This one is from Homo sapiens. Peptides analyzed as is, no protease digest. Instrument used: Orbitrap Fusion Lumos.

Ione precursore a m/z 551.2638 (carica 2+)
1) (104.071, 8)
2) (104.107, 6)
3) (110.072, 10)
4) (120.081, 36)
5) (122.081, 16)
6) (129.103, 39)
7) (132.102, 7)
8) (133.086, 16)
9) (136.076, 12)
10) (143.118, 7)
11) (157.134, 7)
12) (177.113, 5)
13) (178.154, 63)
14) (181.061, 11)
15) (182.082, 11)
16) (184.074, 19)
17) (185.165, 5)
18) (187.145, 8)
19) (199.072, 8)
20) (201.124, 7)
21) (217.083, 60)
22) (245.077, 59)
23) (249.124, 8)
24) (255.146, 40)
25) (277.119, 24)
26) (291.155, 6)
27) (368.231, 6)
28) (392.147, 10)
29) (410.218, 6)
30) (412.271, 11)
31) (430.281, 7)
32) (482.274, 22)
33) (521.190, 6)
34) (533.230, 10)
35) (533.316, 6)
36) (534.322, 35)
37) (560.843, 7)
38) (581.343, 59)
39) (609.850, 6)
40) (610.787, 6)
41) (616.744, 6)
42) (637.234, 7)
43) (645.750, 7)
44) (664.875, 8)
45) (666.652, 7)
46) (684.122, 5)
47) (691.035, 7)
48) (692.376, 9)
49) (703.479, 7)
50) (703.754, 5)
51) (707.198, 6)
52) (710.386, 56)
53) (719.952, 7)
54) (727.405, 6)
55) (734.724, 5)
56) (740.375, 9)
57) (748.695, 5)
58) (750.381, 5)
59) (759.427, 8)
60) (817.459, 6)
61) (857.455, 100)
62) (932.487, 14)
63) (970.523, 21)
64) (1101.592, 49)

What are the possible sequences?
DEFEVNIHV - 99%

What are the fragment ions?
* 857.455 = y(7)
* 217.083 = a(2)
* 581.343 = y(5)
* 245.077 = b(2)
* 710.386 = y(6)
* 255.146 = y(2)
* 120.081 = F immonium
* 277.119 = internal EF
* 482.274 = y(4)
* 110.072 = H immonium
* 392.147 = b(3)
* 692.376 = y(6)-H2O
* 249.124 = internal EF-CO
* 521.190 = b(4)
* 368.231 = y(3)

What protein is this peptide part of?
Vigilin (HDLBP, Q00341), residues 1000 to 1008.

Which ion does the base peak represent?
mz=857.455; ion=y(7); description=the last 7 residues (FEVNIHV), charge 1+

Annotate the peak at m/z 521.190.
That's b(4) at m/z 521.190, in other words the first 4 residues (DEFE), charge 1+.

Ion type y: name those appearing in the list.
y2, y3, y4, y5, y6 and y7.